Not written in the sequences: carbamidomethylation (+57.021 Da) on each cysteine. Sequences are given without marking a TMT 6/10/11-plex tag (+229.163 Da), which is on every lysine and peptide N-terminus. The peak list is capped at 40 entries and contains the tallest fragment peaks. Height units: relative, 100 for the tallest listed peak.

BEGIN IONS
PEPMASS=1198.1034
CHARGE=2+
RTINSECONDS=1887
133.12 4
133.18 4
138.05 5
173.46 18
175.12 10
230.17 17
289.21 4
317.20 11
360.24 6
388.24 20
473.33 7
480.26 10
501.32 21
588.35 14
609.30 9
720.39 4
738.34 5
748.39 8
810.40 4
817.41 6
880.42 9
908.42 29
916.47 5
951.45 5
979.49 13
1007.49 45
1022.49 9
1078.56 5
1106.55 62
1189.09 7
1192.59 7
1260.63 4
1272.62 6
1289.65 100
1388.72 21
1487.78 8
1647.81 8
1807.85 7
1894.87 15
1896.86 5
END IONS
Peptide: SALSCCVVPGLANVEEYAAR (99%)
Mods: only the fixed ones | Elemental formula: C99[13C]4H168N27[15N]O33S2 | Backbone bonds with an ion: 16 of 19 | Source protein: Kelch-like protein 10 (KLHL10, Q6JEL2) | Precursor neutral mass: 2394.192 Da
Assigned peaks: 175.12 y1+, 230.17 whole tag, 289.21 a1+, 317.20 b1+, 360.24 a2+, 388.24 b2+, 473.33 a3+, 480.26 y4+, 501.32 b3+, 588.35 b4+, 609.30 y5+, 720.39 a5+, 738.34 y6+, 748.39 b5+, 880.42 a6+, 908.42 b6+, 951.45 y8+, 979.49 a7+, 1007.49 b7+, 1022.49 y9+, 1078.56 a8+, 1106.55 b8+, 1189.09 parent-H2O++, 1192.59 y11+, 1260.63 b10+, 1272.62 y12-NH3+, 1289.65 y12+, 1388.72 y13+, 1487.78 y14+, 1647.81 y15+, 1807.85 y16+, 1894.87 y17+

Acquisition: Organism: Homo sapiens. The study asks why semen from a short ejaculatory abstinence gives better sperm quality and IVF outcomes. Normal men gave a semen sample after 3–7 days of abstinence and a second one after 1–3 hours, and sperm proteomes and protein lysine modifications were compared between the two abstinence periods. Sperm proteins digested with trypsin; label-free LC-MS/MS proteomics and analysis of lysine modifications (trimethyl, butyryl, propionyl, malonyl). The sample: material: sperm from semen; clinical group: normal. The protease here was trypsin. MS instrument: Orbitrap Fusion | fragmentation: HCD.